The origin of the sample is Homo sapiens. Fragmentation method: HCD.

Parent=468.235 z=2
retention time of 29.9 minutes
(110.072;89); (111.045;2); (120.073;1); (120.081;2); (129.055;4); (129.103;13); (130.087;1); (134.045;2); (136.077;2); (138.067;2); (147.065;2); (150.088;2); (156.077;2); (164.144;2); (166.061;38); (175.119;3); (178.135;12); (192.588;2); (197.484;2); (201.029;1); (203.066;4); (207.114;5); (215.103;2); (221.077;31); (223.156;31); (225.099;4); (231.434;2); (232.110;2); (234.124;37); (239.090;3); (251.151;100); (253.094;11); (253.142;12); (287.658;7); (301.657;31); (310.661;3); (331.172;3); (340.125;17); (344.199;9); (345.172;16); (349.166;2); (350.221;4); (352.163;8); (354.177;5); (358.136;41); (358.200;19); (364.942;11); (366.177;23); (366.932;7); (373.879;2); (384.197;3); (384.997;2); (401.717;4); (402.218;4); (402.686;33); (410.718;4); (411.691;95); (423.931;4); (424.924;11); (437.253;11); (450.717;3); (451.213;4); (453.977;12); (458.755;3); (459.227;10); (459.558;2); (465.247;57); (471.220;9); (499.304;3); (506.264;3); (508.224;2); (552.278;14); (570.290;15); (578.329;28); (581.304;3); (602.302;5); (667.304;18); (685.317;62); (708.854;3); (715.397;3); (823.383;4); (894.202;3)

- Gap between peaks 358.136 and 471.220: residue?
  The spacing comes out at 113.084. That corresponds to leucine or isoleucine (L/I), residue mass 113.084.

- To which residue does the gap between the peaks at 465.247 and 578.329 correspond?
  Observed difference: 113.082. Matching residue: leucine or isoleucine (L/I). Residue mass: 113.084.

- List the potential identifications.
  LHDVLHSD (prob. 99%)

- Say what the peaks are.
  134.045 y1
221.077 y2
358.136 y3
471.220 y4
570.290 y5
685.317 y6
411.691 y7++
251.151 b2
366.177 b3
465.247 b4
578.329 b5
715.397 b6
358.200 b6++
401.717 b7++
203.066 y2-H2O
340.125 y3-H2O
552.278 y5-H2O
667.304 y6-H2O
402.686 y7-H2O++
223.156 a2
437.253 a4
459.227 precursor-H2O++
215.103 int. DV
225.099 int. HS
253.094 int. HD
350.221 int. VLH
352.163 int. HDV
110.072 imm. H

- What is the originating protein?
  Cyclin-dependent kinase 5 (CDK5, Q00535), residues 66 to 73.

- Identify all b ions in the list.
  b2, b3, b4, b5, b6 and b7.

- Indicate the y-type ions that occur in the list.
  y1, y2, y3, y4, y5, y6 and y7.